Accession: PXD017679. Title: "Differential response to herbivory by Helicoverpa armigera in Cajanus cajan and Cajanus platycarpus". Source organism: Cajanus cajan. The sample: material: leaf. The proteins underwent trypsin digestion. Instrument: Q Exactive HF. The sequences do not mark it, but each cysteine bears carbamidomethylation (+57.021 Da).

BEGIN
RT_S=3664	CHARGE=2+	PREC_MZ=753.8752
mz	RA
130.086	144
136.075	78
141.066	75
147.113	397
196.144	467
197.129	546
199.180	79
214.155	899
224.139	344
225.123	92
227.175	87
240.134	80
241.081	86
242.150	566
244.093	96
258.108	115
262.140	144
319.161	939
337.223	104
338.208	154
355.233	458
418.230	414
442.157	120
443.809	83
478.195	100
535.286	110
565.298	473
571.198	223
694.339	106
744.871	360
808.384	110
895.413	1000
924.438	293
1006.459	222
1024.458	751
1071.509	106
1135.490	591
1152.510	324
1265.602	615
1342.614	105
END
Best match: QLLQESNEFVGDK, 0.99
Molecular formula: C65H103N17O24
Precursor error: -0.2 ppm
Explained intensity: 82%
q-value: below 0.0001
Source protein: Triosephosphate isomerase, cytosolic (KK1_013950, A0A151SUT3)
Location: 101-113
Taxon: Cajanus cajan
Measured neutral mass: 1505.736 Da
Order not shown by the fragments: Q1-L2
Peak annotations:
147.113 → y1
262.140 → y2
319.161 → y3
418.230 → y4
565.298 → y5
694.339 → y6
808.384 → y7
895.413 → y8
1024.458 → y9
1152.510 → y10
1265.602 → y11
242.150 → b2
355.233 → b3
130.086 → y1-NH3
1135.490 → y10-NH3
224.139 → b2-H2O
225.123 → b2-NH3
337.223 → b3-H2O
338.208 → b3-NH3
924.438 → b8-H2O
1071.509 → b9-H2O
214.155 → a2
744.871 → precursor-H2O++
199.180 → internal LL-CO
227.175 → internal LL
244.093 → internal NE
258.108 → internal QE
478.195 → internal SNEF